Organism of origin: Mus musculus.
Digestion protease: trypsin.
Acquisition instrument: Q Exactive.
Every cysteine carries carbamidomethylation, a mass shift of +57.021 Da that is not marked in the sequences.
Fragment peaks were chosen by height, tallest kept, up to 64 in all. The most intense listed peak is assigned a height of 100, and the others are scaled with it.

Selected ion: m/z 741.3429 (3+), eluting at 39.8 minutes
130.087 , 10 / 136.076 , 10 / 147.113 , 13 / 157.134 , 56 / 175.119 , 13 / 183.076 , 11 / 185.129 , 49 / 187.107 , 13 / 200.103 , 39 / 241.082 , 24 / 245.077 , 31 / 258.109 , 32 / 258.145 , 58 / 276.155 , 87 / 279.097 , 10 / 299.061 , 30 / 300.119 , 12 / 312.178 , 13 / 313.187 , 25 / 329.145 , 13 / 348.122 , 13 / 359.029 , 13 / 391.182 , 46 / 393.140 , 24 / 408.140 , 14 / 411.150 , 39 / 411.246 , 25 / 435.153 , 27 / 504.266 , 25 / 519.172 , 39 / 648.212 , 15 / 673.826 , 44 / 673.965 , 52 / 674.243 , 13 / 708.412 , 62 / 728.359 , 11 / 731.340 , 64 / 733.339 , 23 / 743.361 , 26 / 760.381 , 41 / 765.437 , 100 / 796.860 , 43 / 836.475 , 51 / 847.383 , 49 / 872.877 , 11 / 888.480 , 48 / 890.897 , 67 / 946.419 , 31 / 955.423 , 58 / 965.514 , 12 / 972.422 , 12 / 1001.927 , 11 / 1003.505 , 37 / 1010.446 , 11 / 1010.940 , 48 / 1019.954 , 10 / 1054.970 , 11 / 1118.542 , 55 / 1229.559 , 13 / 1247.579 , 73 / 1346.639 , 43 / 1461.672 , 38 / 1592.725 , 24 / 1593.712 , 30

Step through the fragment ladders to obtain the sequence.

The precursor at m/z 741.3429 with charge 3+ has a neutral mass of 2221.007 Da.

Take water plus a proton (19.018) as the start and read the y series from the C-terminus:
y1 147.113: +128.095 = K
y2 276.155: +129.042 = E
y3 391.182: +115.027 = D
y4 504.266: +113.084 = L/I
y6 760.381: +256.115 = a mass that would fit Q + Q
y7 888.480: +128.099 = K
y8 1003.505: +115.025 = D
y9 1118.542: +115.037 = a mass that would fit D
y10 1247.579: +129.037 = E
y11 1346.639: +99.060 = V
y12 1461.672: +115.033 = D
y13 1592.725: +131.053 = M
Last y -> MH+ (whole peptide): 629.29 = an open gap

b ions: N-terminus first, starting mass one proton (1.007):
b2 185.129: +184.122 = possibly A + L/I (order not shown)
b3 313.187: +128.058 = Q

Joining the ladders at b 313.187 and y 1592.725: 317.11 = possibly M + W (order not shown)

These steps get as far as [184.122]Q[317.11]MDVE[115.037]DK[256.115]LDEK, leaving the gaps open. Leu and Ile weigh the same, so both are written L.

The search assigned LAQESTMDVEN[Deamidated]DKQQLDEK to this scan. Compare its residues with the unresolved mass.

184.122 = LA (calculated 184.121)
317.11 = EST (calculated 317.122)
115.037 = N[Deamidated] (calculated 115.027)
256.115 = QQ (calculated 256.117)
Its calculated mass is 2221.006 Da, and the precursor gives 2221.007.

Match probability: 0.99
Annotated peaks: 147.113 [y1]; 276.155 [y2]; 391.182 [y3]; 504.266 [y4]; 760.381 [y6]; 888.480 [y7]; 1003.505 [y8]; 1118.542 [y9]; 1247.579 [y10]; 1346.639 [y11]; 673.826 [y11++]; 1461.672 [y12]; 731.340 [y12++]; 1592.725 [y13]; 796.860 [y13++]; 847.383 [y14++]; 890.897 [y15++]; 955.423 [y16++]; 1054.970 [y18++]; 185.129 [b2]; 313.187 [b3]; 130.087 [y1-NH3]; 258.145 [y2-H2O]; 743.361 [y6-NH3]; 1229.559 [y10-H2O]; 946.419 [y16-H2O++]; 1010.446 [y17-H2O++]; 1010.940 [y17-NH3++]; 157.134 [a2]; 200.103 [int. AQ]; 245.077 [int. EN[Deamidated]]; 258.109 [int. QE]; 329.145 [int. AQE]; 348.122 [int. TMD]; 435.153 [int. STMD]